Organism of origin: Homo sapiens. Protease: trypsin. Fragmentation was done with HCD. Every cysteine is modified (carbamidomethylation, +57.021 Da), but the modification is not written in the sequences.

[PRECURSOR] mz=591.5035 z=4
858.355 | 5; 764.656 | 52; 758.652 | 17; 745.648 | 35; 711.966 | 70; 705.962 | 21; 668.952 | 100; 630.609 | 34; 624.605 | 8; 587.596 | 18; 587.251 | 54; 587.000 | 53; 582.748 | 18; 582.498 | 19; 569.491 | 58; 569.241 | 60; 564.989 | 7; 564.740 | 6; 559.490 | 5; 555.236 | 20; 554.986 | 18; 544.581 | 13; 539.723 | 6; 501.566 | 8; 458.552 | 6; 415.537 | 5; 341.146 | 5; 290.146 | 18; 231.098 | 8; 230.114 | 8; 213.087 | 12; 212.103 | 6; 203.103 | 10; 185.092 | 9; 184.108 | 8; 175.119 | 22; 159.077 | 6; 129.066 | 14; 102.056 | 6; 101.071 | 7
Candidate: AGTEDEEEEEEGRRETPEDR 0.99
Modifications: none; Chemical formula: C91H143N29O45; Calculated mass: 2361.9793 Da; Share of listed intensity explained: 67%; Bonds covered: 12 of 19; Protein: Proteasome assembly chaperone 1 (PSMG1, O95456); Precursor neutral mass: 2361.985 Da; Order taken from the database: E11-E18
Explained peaks:
mz,ion
175.12,y1
290.15,y2
415.54,y10^3
458.55,y11^3
501.57,y12^3
544.58,y13^3
587.60,y14^3
630.61,y15^3
668.95,y16^3
711.97,y17^3
745.65,y18^3
559.49,y18^4
764.66,y19^3
129.07,b2
230.11,b3
212.10,b3-H2O
341.15,b4-H2O
101.07,a2
587.00,p-H2O^4
587.25,p-NH3^4
159.08,internal GT
203.10,internal TE-CO
213.09,internal TE-H2O
231.10,internal TE
102.06,Imm-E